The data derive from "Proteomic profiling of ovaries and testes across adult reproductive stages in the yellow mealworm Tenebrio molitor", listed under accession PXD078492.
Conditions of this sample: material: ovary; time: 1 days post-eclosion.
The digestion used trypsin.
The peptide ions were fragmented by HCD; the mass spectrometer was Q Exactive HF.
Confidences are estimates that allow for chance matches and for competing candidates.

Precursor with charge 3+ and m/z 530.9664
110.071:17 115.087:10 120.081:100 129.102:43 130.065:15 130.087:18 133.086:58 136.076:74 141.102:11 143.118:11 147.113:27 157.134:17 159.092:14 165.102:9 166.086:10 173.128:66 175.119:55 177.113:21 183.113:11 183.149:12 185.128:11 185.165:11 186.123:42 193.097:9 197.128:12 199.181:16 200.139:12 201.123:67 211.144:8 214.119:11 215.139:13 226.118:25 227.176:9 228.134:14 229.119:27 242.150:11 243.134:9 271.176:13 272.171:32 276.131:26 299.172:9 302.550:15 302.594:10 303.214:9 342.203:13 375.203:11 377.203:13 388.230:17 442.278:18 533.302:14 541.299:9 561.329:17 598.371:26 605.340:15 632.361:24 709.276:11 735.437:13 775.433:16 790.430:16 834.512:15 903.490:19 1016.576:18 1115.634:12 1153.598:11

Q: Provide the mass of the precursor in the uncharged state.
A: 1589.877 Da [(m/z − 1.00728) × 3].

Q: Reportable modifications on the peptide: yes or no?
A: No, none to report.

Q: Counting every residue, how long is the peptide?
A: A total of 13 residues.

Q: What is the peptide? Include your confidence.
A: SLFQVLQEITEKR (near certain)

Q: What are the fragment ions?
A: 175.119 is y1; 303.214 is y2; 533.302 is y4; 775.433 is y6; 903.490 is y7; 1016.576 is y8; 1115.634 is y9; 201.123 is b2; 183.113 is b2-H2O; 173.128 is a2; 375.203 is internal-FQV; 120.081 is imm(F)